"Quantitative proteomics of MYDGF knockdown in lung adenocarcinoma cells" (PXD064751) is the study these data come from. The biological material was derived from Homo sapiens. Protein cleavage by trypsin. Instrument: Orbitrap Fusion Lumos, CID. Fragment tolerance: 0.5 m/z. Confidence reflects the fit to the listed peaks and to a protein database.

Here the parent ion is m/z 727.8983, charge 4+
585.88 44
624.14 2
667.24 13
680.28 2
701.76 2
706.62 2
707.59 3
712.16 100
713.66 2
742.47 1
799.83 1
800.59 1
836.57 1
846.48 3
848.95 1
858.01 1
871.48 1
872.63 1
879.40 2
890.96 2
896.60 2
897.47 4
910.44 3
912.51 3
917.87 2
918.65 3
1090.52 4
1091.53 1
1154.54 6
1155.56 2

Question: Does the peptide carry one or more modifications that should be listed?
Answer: Yes, the following: a TMT 6/10/11-plex tag on the N-terminus, oxidation on M3 and a TMT 6/10/11-plex tag on K11.

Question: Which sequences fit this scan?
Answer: {"(tmt)-AFM(ox)VTDEDIRK(tmt)QEELVQQVR": "99%"}

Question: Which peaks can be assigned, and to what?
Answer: y12+++ 585.88 | y13+++ 624.14 | y14+++ 667.24 | b10++ 712.16 | b6 910.44 | b8 1154.54 | b8 13C 1155.56